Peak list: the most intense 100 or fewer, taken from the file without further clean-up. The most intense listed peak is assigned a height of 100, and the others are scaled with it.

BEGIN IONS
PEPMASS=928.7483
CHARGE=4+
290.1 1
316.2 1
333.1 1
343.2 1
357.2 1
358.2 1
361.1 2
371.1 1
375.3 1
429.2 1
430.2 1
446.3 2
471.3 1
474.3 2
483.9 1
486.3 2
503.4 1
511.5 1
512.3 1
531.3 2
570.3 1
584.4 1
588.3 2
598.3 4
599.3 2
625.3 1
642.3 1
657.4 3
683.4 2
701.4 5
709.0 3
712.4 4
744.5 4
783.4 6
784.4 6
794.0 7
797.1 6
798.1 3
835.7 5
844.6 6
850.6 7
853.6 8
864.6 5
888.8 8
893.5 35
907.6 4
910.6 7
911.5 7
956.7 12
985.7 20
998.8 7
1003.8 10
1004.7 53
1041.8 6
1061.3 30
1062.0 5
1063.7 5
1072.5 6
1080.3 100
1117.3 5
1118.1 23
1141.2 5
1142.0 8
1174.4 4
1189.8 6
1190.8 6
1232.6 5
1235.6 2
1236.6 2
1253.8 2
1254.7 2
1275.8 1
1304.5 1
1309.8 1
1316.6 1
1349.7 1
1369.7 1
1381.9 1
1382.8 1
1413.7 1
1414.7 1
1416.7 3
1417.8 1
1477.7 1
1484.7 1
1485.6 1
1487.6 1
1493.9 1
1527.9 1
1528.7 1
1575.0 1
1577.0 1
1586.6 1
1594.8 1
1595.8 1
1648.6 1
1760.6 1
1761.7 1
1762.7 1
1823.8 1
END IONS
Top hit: AAFALGGLGSGFASNR(+6)EELSALVAPAFAHTSQVLVDK(+4)
Reliability: 0.99
Mods: a heavy SILAC label on R16 and a SILAC label on K37
Elemental formula: C160[13C]6H257[2H]4N45O51
Explained intensity: 64%
Source protein: Multifunctional protein CAD (CAD, P27708)
Organism: Homo sapiens
Observed mass: 3710.964 Da
Order not fixed by the main ion series: A1-F3, G7-L8, G11-F12, A13-A21, P25-A26, F27-H29, T30-K37
Peak annotations: 1080.3 y32+++; 1004.7 y29+++; 893.5 y8; 1061.3 y31+++; 1118.1 y33+++; 985.7 y28+++; 956.7 y27+++; 888.8 y25+++; 1142.0 y34+++; 794.0 y15++; 850.6 y16++; 701.4 b8; 1063.7 b22++; 1232.6 b26++; 744.5 y14++; 1416.7 y13; 709.0 y13++; 474.3 b5; 683.4 b8-H2O; 1417.8 y13 isotope

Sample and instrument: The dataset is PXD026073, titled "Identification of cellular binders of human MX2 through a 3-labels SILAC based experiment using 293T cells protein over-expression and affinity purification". The sample analysed here came from Homo sapiens. The sample: strain: 293T; material: cell lysate; extract: streptavidin affinity purification. Proteins were cut into peptides with trypsin. Spectrometer: LTQ Orbitrap Velos. MS2 resolution: low (0.5 m/z tolerance).